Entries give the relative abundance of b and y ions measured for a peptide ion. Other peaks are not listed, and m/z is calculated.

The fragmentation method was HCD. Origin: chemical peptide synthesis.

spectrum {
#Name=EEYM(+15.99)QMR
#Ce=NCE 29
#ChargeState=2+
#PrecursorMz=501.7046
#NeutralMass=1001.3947
| MZ | Rel. Int. [%] | assignment |
| ----- | ----- | ----- |
| 175.119 | 40 | y1 |
| 259.092 | 19 | b2 |
| 291.130 | 11 | y4++ |
| 306.159 | 46 | y2 |
| 372.662 | 57 | y5++ |
| 434.218 | 100 | y3 |
| 581.253 | 78 | y4 |
| 744.317 | 67 | y5 |
| 873.359 | 6 | y6 |
}

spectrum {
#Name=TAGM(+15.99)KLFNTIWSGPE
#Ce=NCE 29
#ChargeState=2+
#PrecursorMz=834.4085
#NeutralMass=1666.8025
| MZ | Rel. Int. [%] | assignment |
| ----- | ----- | ----- |
| 245.113 | 100 | y2 |
| 302.135 | 45 | y3 |
| 389.167 | 22 | y4 |
| 490.747 | 3 | b9++ |
| 505.244 | 3 | b5 |
| 575.246 | 19 | y5 |
| 618.328 | 9 | b6 |
| 688.330 | 3 | y6 |
| 765.396 | 9 | b7 |
| 879.439 | 6 | b8 |
| 980.487 | 5 | b9 |
| 1093.571 | 17 | b10 |
| 1279.650 | 7 | b11 |
| 1366.682 | 5 | b12 |
| 1423.704 | 7 | b13 |
}

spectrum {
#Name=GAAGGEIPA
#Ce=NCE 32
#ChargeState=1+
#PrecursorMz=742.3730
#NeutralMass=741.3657
| MZ | Rel. Int. [%] | assignment |
| ----- | ----- | ----- |
| 129.066 | 4 | b2 |
| 187.108 | 66 | y2 |
| 200.103 | 11 | b3 |
| 257.124 | 20 | b4 |
| 300.192 | 16 | y3 |
| 314.146 | 17 | b5 |
| 443.188 | 100 | b6 |
| 556.273 | 41 | b7 |
| 653.325 | 6 | b8 |
}

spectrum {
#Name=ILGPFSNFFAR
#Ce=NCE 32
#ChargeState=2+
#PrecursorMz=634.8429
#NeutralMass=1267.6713
| MZ | Rel. Int. [%] | assignment |
| ----- | ----- | ----- |
| 175.119 | 5 | y1 |
| 227.175 | 16 | b2 |
| 246.156 | 5 | y2 |
| 284.197 | 5 | b3 |
| 393.224 | 8 | y3 |
| 444.722 | 2 | y7++ |
| 493.248 | 39 | y8++ |
| 521.759 | 18 | y9++ |
| 540.293 | 10 | y4 |
| 578.301 | 3 | y10++ |
| 654.336 | 15 | y5 |
| 741.368 | 44 | y6 |
| 888.436 | 29 | y7 |
| 985.489 | 20 | y8 |
| 1042.510 | 100 | y9 |
| 1155.595 | 11 | y10 |
}

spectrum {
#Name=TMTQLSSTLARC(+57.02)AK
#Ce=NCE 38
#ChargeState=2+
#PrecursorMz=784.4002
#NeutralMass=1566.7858
| MZ | Rel. Int. [%] | assignment |
| ----- | ----- | ----- |
| 147.113 | 13 | y1 |
| 233.095 | 37 | b2 |
| 334.143 | 11 | b3 |
| 378.181 | 6 | y3 |
| 497.261 | 5 | y9++ |
| 553.803 | 5 | y10++ |
| 605.319 | 14 | y5 |
| 668.356 | 8 | y12++ |
| 718.403 | 11 | y6 |
| 819.451 | 12 | y7 |
| 906.483 | 29 | y8 |
| 993.515 | 100 | y9 |
| 1106.599 | 44 | y10 |
| 1234.657 | 14 | y11 |
| 1335.705 | 18 | y12 |
}